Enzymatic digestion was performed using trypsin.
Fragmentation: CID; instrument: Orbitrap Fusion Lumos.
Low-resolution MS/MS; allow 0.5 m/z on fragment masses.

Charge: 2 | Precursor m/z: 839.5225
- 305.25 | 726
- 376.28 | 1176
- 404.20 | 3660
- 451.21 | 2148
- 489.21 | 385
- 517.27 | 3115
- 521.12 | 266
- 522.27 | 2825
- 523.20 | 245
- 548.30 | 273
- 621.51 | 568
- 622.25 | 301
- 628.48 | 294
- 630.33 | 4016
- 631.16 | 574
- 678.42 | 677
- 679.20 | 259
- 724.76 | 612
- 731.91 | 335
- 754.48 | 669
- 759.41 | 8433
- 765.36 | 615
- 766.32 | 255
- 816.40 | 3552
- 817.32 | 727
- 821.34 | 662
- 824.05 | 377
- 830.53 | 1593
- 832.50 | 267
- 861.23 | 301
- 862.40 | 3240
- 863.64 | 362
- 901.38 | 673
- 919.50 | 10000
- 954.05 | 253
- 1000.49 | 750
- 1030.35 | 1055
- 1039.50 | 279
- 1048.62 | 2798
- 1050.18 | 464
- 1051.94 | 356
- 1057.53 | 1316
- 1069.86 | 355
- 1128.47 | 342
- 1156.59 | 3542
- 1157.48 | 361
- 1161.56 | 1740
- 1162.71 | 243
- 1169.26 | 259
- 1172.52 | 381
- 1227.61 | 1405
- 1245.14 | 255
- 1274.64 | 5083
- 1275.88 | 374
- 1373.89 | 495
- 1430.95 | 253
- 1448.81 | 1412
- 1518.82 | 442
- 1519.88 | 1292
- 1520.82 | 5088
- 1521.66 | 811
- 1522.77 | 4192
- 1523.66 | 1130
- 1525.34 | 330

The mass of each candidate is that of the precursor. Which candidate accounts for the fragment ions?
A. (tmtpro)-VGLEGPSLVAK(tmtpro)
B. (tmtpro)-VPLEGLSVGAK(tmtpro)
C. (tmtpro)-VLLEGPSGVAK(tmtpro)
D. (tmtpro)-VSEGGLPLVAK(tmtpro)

C, i.e. (tmtpro)-VLLEGPSGVAK(tmtpro).

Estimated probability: 0.99
Matched peaks: 376.28 -> a1; 404.20 -> b1; 451.21 -> y1; 489.21 -> a2; 517.27 -> b2; 522.27 -> y2; 523.20 -> y2 13C; 630.33 -> b3; 631.16 -> b3 13C; 678.42 -> y4; 759.41 -> b4; 765.36 -> y5; 766.32 -> y5 13C; 816.40 -> b5; 817.32 -> b5 13C; 830.53 -> p-H2O^2+; 862.40 -> y6; 901.38 -> y7-H2O; 919.50 -> y7; 1000.49 -> b7; 1039.50 -> b8-H2O; 1048.62 -> y8; 1057.53 -> b8; 1156.59 -> b9; 1157.48 -> b9 13C; 1161.56 -> y9; 1162.71 -> y9 13C; 1227.61 -> b10; 1274.64 -> y10